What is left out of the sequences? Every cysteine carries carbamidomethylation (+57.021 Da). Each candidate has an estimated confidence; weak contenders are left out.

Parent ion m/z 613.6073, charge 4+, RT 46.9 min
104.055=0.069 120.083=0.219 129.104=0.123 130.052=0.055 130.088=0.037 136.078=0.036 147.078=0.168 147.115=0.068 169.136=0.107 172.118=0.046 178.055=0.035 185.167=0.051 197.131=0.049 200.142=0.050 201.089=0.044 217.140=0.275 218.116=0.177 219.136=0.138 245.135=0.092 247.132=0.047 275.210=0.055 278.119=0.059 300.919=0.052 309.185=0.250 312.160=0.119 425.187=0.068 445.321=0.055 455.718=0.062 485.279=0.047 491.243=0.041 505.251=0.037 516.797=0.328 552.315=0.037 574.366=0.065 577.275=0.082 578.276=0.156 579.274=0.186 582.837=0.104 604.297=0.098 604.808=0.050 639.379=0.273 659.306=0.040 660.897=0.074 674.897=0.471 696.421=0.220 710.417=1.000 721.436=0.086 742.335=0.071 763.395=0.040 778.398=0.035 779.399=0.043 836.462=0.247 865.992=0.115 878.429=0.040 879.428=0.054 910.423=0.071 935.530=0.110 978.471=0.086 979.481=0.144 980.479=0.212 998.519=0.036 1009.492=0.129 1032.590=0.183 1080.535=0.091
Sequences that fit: {"DRTPITVRPGALAAPVDFEAVKK": "99%"}
Mass error: +14.5 ppm
Share of listed intensity explained: 51%
Marked peaks:
y1	147.115
y2	275.210
y4	445.321
y5	574.366
y6	721.436
y7	836.462
y8	935.530
y9	1032.590
y9++	516.797
y10++	552.315
b11++	582.837
b12++	639.379
b13++	674.897
b14++	710.417
b17++	865.992
y1-H2O	129.104
y1-NH3	130.088
PV-CO internal	169.136
PV internal	197.131
EA internal	201.089
PVD internal	312.160
imm(F)	120.083

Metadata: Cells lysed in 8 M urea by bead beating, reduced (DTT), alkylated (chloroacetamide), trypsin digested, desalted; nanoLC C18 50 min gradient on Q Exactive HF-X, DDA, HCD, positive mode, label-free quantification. The sample: material: bacterial cells; medium: meat simulation medium; time: exponential growth phase. Proteins were digested with trypsin. Instrument: Q Exactive HF-X; fragmentation: HCD.